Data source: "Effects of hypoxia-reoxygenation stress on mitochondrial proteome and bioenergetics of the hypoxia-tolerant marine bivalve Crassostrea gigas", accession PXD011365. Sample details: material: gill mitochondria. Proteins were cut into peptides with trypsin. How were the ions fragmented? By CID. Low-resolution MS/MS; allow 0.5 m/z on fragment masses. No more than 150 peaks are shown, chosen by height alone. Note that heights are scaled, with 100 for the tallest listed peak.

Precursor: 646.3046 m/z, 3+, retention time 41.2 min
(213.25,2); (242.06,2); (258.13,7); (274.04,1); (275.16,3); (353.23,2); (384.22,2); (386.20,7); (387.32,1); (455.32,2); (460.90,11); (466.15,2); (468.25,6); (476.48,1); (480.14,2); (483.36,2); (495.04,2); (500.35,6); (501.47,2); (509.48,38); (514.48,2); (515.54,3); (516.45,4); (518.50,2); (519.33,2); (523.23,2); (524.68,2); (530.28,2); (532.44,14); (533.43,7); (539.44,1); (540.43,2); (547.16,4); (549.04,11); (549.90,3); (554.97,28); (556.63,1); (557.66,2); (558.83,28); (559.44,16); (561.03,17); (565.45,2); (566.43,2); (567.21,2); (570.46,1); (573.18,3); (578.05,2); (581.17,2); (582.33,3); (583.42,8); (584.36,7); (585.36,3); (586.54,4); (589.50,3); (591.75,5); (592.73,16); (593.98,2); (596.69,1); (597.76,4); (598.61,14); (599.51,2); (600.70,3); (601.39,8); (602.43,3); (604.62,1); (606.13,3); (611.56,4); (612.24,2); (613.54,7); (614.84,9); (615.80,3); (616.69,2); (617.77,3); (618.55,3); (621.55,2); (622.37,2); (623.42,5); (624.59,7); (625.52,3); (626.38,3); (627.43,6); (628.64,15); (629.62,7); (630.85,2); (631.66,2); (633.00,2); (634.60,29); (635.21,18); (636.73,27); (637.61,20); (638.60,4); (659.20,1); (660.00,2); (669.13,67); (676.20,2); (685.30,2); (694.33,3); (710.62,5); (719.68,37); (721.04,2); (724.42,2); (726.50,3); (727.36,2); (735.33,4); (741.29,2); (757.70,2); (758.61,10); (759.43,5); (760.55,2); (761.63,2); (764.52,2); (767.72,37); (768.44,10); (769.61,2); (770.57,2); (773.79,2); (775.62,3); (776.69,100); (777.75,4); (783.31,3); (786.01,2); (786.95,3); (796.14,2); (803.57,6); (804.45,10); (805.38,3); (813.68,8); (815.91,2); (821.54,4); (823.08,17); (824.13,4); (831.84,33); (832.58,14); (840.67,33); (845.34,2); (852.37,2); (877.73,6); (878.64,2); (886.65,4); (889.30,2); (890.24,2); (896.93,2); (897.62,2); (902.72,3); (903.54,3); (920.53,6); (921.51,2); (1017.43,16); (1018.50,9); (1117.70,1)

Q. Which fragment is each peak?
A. {"258.13": "b(3)", "386.20": "b(4)", "387.32": "b(4) isotope", "460.90": "b(9)++ or y(8)++", "468.25": "y(4)", "509.48": "y(9)++ or b(10)++", "558.83": "y(10)++", "561.03": "y(15)+++", "583.42": "y(5) or b(6)-H2O", "598.61": "y(16)+++", "601.39": "b(6)", "602.43": "b(6) isotope", "669.13": "y(12)++", "719.68": "y(13)++", "776.69": "y(14)++", "783.31": "y(7)", "804.45": "b(8)-NH3", "805.38": "b(8)-NH3 isotope", "840.67": "y(15)++", "1017.43": "y(9) or b(10)"}

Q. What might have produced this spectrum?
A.
  SGLQNTGYVPHAEDSSKF (very high)